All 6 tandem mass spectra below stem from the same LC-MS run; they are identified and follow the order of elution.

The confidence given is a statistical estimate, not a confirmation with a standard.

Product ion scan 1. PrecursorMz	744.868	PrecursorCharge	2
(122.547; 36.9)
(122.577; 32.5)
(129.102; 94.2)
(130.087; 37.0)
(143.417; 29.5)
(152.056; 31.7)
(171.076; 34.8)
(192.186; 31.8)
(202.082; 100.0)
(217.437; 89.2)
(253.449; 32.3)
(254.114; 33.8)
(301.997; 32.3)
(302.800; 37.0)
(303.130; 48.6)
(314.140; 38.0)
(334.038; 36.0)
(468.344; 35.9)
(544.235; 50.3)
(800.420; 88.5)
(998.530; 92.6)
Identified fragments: y8 (800.42), y10 +PT (998.53), b2 +SN (202.08), b3 +T (303.13), y1-H2O (129.10), y1-NH3 (130.09)
Leading candidate: SNTSTPTPNASNGIK
Conf.: probable

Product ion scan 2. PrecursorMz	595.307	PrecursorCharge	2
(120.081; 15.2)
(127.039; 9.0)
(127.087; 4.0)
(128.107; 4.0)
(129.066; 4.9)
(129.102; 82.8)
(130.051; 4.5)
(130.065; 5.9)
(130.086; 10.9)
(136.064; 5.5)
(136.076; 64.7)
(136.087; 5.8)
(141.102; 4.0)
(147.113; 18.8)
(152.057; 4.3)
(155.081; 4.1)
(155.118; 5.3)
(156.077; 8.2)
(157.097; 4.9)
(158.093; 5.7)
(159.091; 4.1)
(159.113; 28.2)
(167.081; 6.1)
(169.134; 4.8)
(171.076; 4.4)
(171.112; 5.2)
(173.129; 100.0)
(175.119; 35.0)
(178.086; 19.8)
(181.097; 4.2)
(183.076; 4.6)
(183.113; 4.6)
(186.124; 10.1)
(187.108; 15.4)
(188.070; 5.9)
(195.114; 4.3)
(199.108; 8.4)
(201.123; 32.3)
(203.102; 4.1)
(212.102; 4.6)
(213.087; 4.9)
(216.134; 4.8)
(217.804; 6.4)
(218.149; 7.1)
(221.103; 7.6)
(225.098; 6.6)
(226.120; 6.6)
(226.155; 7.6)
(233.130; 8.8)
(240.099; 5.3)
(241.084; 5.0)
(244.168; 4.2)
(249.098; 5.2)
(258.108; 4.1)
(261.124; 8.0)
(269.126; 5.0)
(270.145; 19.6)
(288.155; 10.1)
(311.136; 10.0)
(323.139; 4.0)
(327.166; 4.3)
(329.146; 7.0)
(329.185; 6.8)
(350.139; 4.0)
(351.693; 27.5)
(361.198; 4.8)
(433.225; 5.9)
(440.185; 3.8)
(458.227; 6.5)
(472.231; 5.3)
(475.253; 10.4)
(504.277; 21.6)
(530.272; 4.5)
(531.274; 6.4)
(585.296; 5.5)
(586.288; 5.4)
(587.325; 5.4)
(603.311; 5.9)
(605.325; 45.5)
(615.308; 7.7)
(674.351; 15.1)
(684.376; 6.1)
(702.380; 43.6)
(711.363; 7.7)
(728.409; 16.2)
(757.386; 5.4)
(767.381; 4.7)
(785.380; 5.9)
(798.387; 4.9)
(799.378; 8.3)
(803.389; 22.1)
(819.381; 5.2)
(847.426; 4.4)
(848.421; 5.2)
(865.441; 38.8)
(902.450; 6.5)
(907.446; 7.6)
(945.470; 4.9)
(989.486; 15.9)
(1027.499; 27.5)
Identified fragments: y1 +K (147.11), y2 +A (218.15), y4 +QE (475.25), y5 +Q (603.31), y6 +A (674.35), y7 +E (803.39), y8 +V (902.45), y9 +S (989.49), b2 +SL (201.12), b3 +S (288.16), y1-H2O (129.10), y1-NH3 (130.09), y3-H2O (329.19), y4-NH3 (458.23), y5-H2O (585.30), y5-NH3 (586.29), y7-H2O (785.38), b2-H2O (183.11), b3-H2O (270.15), a2 (173.13), int. EAQ-H2O (311.14), int. EAQ (329.15)
Leading candidate: SLSVEAQQEAK
Conf.: confident

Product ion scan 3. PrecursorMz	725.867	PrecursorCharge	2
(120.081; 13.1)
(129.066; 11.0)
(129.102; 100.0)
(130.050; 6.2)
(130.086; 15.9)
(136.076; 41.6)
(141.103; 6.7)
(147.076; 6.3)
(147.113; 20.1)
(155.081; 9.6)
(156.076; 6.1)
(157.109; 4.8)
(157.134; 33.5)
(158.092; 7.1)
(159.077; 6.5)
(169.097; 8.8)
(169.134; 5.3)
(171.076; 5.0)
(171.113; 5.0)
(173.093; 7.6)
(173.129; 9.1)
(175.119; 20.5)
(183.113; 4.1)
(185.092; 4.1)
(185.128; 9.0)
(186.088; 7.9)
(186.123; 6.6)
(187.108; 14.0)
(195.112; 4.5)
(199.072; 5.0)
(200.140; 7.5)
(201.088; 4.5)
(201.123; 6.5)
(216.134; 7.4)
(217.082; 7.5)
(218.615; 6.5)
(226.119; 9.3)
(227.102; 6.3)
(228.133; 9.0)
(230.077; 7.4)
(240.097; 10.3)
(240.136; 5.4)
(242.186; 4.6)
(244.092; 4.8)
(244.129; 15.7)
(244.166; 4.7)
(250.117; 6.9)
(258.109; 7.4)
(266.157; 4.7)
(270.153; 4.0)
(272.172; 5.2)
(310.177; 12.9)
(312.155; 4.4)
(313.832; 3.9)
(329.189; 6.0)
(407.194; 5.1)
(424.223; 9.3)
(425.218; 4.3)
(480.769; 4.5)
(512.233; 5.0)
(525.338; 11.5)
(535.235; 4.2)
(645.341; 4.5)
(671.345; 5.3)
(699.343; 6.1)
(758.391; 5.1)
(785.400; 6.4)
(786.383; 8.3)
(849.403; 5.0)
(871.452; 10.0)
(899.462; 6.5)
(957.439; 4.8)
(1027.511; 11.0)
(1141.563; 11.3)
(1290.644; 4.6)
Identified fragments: y1 +K (147.11), y2 +Y (310.18), y3 +N (424.22), b2 +AI (185.13), b7 (699.34), b8 +S (786.38), b9 +L (899.46), b10 +Q (1027.51), b11 +N (1141.56), y1-H2O (129.10), y1-NH3 (130.09), y3-NH3 (407.19), y7-H2O (849.40), a2 (157.13), a7 (671.35), int. GDA (244.09), imm Y (136.08)
Leading candidate: AIGDARDSLQNYK
Conf.: confident

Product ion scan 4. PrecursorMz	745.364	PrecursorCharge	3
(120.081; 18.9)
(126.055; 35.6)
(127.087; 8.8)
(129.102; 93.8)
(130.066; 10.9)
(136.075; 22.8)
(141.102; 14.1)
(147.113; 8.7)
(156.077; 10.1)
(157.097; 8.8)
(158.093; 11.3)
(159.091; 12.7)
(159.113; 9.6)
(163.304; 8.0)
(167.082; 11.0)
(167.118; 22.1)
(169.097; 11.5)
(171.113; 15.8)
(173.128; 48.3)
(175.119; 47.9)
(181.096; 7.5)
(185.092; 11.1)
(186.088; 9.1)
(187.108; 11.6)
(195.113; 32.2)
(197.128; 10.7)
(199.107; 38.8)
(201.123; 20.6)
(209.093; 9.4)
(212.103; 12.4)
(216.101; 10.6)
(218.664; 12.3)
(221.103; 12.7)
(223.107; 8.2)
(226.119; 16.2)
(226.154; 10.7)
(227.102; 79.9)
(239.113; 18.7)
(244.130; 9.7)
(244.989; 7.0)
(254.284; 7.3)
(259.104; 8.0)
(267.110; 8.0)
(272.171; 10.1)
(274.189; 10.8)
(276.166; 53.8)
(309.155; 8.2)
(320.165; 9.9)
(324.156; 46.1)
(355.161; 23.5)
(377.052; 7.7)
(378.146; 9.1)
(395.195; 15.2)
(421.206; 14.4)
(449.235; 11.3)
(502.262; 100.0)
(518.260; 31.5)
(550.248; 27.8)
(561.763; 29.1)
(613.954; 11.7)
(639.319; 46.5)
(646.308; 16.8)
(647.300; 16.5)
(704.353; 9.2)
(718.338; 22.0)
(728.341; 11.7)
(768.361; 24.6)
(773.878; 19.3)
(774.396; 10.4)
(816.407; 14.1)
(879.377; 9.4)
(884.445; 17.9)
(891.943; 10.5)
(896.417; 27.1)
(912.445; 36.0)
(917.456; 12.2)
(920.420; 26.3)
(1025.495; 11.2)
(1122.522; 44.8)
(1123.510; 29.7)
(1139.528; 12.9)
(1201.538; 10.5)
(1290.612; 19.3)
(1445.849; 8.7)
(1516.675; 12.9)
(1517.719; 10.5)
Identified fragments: y1 +R (175.12), y2 +T (276.17), y4 +PE (502.26), y5 +H (639.32), y5++ (320.17), y6 +E (768.36), y7 +Q (896.42), y9 +PE (1122.52), y9++ (561.76), y11 +PA (1290.61), y13 +PE (1516.68), y16++ +PPE (920.42), y17+++ +P (646.31), b2 +SL (201.12), y1-NH3 (158.09), a2 (173.13), int. PPE (324.16), int. PEQ (355.16), int. PEPA (395.20), int. PPPE (421.21), int. PPPPE (518.26), int. PPEPE (550.25), int. PPPEPE (647.30)
Leading candidate: SLPPPPEPEPAPEQEHPETR
Conf.: confident

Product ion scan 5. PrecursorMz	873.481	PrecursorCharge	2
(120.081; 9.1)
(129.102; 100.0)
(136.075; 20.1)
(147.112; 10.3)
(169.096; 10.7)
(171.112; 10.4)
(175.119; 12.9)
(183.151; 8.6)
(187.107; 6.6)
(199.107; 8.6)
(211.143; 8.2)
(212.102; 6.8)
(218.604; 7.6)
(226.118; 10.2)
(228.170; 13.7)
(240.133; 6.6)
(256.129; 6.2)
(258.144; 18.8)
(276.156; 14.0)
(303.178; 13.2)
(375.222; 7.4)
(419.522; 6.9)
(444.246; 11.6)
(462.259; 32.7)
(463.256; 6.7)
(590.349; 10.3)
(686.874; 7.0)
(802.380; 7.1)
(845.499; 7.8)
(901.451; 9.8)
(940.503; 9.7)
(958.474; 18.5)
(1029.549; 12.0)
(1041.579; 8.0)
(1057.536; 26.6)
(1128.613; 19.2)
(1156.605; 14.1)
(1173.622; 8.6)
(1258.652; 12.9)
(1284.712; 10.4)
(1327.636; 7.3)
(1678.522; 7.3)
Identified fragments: y1 +K (147.11), y2 +E (276.16), y3 +V (375.22), y4 +S (462.26), y5 +K (590.35), y8 +GVV (845.50), b7 (802.38), b8 +V (901.45), b9 +G (958.47), b10 +V (1057.54), b11 +V (1156.61), b12 +K (1284.71), y1-H2O (129.10), y2-H2O (258.14), y4-H2O (444.25), a10 (1029.55), a11 (1128.61)
Leading candidate: DMRQTVAVGVVKSVEK
Conf.: confident

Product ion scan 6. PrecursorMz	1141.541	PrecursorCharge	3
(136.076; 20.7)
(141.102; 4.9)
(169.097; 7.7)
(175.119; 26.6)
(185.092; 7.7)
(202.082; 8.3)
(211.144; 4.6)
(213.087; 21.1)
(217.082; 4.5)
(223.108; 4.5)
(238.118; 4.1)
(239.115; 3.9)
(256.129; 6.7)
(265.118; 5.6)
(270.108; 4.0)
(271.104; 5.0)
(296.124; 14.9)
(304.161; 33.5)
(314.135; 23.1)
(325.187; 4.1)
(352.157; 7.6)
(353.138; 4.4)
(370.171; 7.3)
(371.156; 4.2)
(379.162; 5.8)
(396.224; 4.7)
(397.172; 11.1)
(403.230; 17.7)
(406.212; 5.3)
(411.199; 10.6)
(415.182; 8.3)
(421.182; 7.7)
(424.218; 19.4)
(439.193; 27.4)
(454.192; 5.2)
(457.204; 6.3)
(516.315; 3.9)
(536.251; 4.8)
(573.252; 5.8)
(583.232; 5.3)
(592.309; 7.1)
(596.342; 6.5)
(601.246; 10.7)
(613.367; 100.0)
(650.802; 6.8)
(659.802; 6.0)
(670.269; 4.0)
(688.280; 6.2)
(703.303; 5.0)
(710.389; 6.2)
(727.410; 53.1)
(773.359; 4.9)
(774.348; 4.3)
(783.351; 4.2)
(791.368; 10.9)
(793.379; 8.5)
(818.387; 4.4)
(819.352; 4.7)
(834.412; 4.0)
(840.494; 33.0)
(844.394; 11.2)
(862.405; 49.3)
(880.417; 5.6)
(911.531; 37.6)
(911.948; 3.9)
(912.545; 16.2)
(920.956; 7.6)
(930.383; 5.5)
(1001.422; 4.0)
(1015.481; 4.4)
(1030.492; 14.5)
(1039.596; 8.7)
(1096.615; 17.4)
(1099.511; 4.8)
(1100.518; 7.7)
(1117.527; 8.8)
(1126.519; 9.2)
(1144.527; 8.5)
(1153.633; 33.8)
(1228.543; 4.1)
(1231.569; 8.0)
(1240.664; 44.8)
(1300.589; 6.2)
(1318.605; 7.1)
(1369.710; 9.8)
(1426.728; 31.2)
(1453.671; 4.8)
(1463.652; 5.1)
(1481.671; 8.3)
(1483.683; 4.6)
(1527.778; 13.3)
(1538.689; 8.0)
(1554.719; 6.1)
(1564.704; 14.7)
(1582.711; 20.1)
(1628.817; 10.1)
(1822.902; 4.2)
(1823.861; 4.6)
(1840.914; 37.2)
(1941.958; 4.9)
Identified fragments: y1 +R (175.12), y2 +E (304.16), y3 +V (403.23), y4 +L (516.32), y5 +P (613.37), y6 +N (727.41), y7 +L (840.49), y8 +A (911.53), y9 +Q (1039.60), y10 +G (1096.62), y11 +G (1153.63), y12 +S (1240.66), y13 +E (1369.71), y14 +G (1426.73), y15 +T (1527.78), y16 +T (1628.82), y18 +PD (1840.91), y18++ (920.96), y19 +T (1941.96), b4 (439.19), b5 +P (536.25), b8 +PGT (791.37), b9 +A (862.41), b11 +PA (1030.49), b12 +S (1117.53), b13 +N (1231.57), b14 +S (1318.61), b14++ (659.80), b15 +Y (1481.67), b16 +T (1582.71), y5-NH3 (596.34), y6-NH3 (710.39), y18-H2O (1822.90), y18-NH3 (1823.86), y18-H2O++ (911.95), b4-H2O (421.18), b8-H2O (773.36), b9-H2O (844.39), b12-H2O (1099.51), b14-H2O (1300.59), b14-H2O++ (650.80), b15-H2O (1463.65), b16-H2O (1564.70), b16-NH3++ (783.35), a4 (411.20), a9 (834.41), a15 (1453.67), a16 (1554.72), int. AP-CO (141.10), int. AP (169.10), int. PD-CO (185.09), int. SN (202.08), int. PL (211.14), int. PD (213.09), int. DT (217.08), int. PGT-H2O (238.12), int. TH (239.12), int. PGT (256.13), int. YT (265.12), int. TPD-H2O (296.12), int. TPD (314.14), int. LNP (325.19), int. PASN (370.17), int. ALNP (396.22), int. TPDT (415.18), int. PPGTA (424.22), int. PASNS (457.20), int. PDTTGE (601.25), imm Y (136.08)
Leading candidate: AETHPPGTAPASNSYTPDTTGESGGQALNPLVER
Conf.: confident

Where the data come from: Sample details: material: conidial surface peptides (trypsin shaving); medium: potato dextrose agar. The digest was prepared with trypsin. These spectra were measured on Q Exactive HF.